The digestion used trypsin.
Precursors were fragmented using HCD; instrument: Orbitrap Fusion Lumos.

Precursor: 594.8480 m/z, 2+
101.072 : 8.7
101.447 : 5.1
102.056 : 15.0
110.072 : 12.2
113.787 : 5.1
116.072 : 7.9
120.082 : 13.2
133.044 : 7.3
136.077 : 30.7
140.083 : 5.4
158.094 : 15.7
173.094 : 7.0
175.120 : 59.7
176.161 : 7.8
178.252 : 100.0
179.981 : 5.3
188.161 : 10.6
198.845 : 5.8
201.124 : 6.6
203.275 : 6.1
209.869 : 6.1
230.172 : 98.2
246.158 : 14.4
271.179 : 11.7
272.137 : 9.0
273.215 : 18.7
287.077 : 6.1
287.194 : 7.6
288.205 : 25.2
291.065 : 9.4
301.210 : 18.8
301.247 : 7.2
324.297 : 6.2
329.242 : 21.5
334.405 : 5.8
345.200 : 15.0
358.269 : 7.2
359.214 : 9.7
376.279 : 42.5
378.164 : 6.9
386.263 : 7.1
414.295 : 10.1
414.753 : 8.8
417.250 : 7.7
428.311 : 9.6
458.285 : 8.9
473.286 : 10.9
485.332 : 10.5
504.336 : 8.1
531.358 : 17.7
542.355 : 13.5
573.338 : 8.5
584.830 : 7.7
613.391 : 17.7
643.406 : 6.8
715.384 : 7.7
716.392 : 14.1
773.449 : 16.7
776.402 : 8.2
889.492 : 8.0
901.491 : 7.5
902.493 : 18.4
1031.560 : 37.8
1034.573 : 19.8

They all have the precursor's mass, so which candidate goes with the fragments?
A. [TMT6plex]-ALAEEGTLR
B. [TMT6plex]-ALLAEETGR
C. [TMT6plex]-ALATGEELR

C, peptide [TMT6plex]-ALATGEELR. Looking at matched b and y ions, we get 6 for A, 3 for B and 8 for C.

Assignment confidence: confident
Peak annotations: 175.120 y_1 +R, 288.205 y_2 +L, 417.250 y_3 +E, 301.210 b_1 +[TMT6plex]-A, 414.295 b_2 +L, 485.332 b_3 +A, 643.406 b_5 +TG, 901.491 b_7 +EE, 158.094 y_1-NH3, 271.179 y_2-NH3, 273.215 a_1, 102.056 imm(E), 230.172 cleaved tag